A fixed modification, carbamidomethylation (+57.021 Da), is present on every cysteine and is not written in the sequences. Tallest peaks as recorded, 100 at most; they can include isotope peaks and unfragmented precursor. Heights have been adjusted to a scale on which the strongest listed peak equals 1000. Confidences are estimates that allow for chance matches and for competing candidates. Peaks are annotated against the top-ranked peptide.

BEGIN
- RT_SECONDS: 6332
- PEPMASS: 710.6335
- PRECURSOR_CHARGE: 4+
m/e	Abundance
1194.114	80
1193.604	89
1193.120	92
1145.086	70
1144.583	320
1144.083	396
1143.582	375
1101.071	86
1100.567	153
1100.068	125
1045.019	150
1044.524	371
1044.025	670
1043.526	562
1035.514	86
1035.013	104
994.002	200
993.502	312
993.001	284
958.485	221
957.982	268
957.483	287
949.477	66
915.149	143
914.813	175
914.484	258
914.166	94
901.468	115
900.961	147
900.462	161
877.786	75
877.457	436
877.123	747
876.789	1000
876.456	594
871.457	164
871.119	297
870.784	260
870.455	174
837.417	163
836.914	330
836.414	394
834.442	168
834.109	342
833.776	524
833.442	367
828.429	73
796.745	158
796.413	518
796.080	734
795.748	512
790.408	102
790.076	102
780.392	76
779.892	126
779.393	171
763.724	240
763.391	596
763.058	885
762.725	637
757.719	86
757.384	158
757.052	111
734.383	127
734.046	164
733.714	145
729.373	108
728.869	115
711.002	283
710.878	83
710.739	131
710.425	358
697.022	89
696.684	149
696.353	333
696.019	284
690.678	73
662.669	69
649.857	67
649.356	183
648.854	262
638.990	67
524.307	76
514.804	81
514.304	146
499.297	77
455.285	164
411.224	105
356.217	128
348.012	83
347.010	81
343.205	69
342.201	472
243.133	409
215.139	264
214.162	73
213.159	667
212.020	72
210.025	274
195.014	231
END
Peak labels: 213.16 b2, 214.16 b2+i, 215.14 int(IT), 243.13 int(LE), 342.20 b3, 343.21 b3+i, 356.22 int(LEL), 455.29 b4, 499.30 y5, 514.30 y10(2+), 514.80 y10(2+)+i, 648.85 y13(2+), 649.36 y13(2+)+i, 649.86 y13(2+)+2i, 696.02 y20(3+), 696.35 y20(3+)+i, 696.68 y20(3+)+2i, 697.02 y20(3+)+3i, 728.87 y14(2+), 729.37 y14(2+)+i, 733.71 y21(3+), 734.05 y21(3+)+i, 734.38 y21(3+)+2i, 762.73 y22(3+), 763.06 y22(3+)+i, 763.39 y22(3+)+2i, 763.72 y22(3+)+3i, 779.39 y15(2+), 779.89 y15(2+)+i, 780.39 y15(2+)+2i, 795.75 y23(3+), 796.08 y23(3+)+i, 796.41 y23(3+)+2i, 796.75 y23(3+)+3i, 833.44 y24(3+), 833.78 y24(3+)+i, 834.11 y24(3+)+2i, 834.44 y24(3+)+3i, 836.41 y16(2+), 836.91 y16(2+)+i, 837.42 y16(2+)+2i, 876.46 y25(3+), 876.79 y25(3+)+i, 877.12 y25(3+)+2i, 877.46 y25(3+)+3i, 900.46 y17(2+), 900.96 y17(2+)+i, 901.47 y17(2+)+2i, 957.48 y18(2+), 957.98 y18(2+)+i, 958.49 y18(2+)+2i, 993.00 y19(2+), 993.50 y19(2+)+i, 994.00 y19(2+)+2i, 1035.01 y20-17(2+), 1035.51 y20-17(2+)+i, 1043.53 y20(2+), 1044.03 y20(2+)+i, 1044.52 y20(2+)+2i, 1045.02 y20(2+)+3i, 1100.07 y21(2+), 1100.57 y21(2+)+i, 1101.07 y21(2+)+2i, 1143.58 y22(2+), 1144.08 y22(2+)+i, 1144.58 y22(2+)+2i, 1145.09 y22(2+)+3i, 1193.12 y23(2+)
Peptide call: VLELVSITANKNTCPGDRSAITPGGLR
How sure: near certain, 99%
Modified residues: only the fixed ones
Bonds covered: 15 of 26
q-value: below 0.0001
Precursor neutral mass: 2838.505 Da
Stretches of unproven order: V1-L2, P15-D17, R18-T22, P23-R27

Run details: Species listed for the study: Homo sapiens and Mus musculus. For digestion, trypsin was used. Data acquired on Q Exactive.